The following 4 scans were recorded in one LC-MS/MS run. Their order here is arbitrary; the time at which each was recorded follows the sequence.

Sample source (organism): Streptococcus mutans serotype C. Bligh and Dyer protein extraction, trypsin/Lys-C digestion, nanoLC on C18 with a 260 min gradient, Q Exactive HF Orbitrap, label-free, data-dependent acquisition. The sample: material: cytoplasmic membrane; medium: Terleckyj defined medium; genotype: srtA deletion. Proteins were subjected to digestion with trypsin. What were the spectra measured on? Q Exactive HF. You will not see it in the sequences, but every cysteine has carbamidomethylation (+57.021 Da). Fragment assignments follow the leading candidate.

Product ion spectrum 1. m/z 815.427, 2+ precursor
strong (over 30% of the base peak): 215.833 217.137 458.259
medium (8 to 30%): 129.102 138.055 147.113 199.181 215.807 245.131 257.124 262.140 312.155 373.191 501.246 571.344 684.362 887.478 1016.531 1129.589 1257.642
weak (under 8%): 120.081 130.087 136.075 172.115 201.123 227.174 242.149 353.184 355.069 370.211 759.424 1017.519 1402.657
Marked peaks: 147.113 is y1; 262.140 is y2; 458.259 is y4; 571.344 is y5; 759.424 is y7; 887.478 is y8; 1016.531 is y9; 245.131 is b2; 373.191 is b3; 501.246 is b4; 129.102 is y1-H2O; 130.087 is y1-NH3; 684.362 is y12-H2O^2+; 217.137 is a2; 242.149 is IQ internal; 257.124 is QQ internal; 312.155 is PVD internal; 370.211 is IQQ internal
Proposed sequence: MIQQLEQSTLPVDK, probability 0.99
tR = 61.1 min

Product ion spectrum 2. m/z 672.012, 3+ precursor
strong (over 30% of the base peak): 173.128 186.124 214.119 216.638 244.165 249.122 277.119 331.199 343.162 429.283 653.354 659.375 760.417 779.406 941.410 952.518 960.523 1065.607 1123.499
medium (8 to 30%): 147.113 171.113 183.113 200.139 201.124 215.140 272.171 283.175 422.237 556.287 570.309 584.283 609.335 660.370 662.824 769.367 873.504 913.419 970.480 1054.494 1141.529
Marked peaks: 147.113 is y1; 244.165 is y2; 331.199 is y3; 659.375 is y6; 760.417 is y7; 873.504 is y8; 584.283 is b5; 769.367 is b7; 941.410 is b9; 1054.494 is b10; 1141.529 is b11; 201.124 is a2; 556.287 is a5; 913.419 is a9; 171.113 is GI internal; 215.140 is LT internal
Proposed sequence: LDFAHANDGISLTTQVSPK, probability 0.99
tR = 73.1 min

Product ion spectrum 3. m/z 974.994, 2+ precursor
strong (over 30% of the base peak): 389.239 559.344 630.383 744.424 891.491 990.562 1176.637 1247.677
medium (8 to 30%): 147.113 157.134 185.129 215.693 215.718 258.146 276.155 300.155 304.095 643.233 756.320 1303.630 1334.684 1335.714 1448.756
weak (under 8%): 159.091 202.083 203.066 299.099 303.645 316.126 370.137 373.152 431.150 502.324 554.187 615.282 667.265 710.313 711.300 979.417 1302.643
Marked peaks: 147.113 is y1; 276.155 is y2; 389.239 is y3; 502.324 is y4; 559.344 is y5; 630.383 is y6; 744.424 is y7; 891.491 is y8; 990.562 is y9; 1176.637 is y10; 1247.677 is y11; 1448.756 is y13; 185.129 is b2; 300.155 is b3; 258.146 is y2-H2O; 756.320 is b8-NH3; 157.134 is a2; 202.083 is SN internal; 203.066 is DS internal; 316.126 is SNN internal; 431.150 is DSNN internal; 159.091 is immonium W
Proposed sequence: IADSNNSAWVFNAGILEK, probability 0.99
tR = 96.3 min

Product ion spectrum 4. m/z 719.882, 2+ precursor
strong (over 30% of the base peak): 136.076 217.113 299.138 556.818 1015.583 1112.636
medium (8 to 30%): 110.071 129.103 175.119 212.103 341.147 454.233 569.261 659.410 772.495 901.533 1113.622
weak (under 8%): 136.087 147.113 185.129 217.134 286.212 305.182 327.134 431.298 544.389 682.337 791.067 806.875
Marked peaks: 147.113 is y1; 431.298 is y4; 544.389 is y5; 659.410 is y6; 772.495 is y7; 901.533 is y8; 1015.583 is y9; 1112.636 is y10; 556.818 is y10^2+; 327.134 is b2; 129.103 is y1-H2O; 299.138 is a2; 212.103 is PN internal; 341.147 is PNE internal; 454.233 is PNEL internal; 569.261 is PNELD internal; 682.337 is PNELDL internal; 136.076 is immonium Y
Proposed sequence: YYPNELDLVGKK, probability 0.99
tR = 50.3 min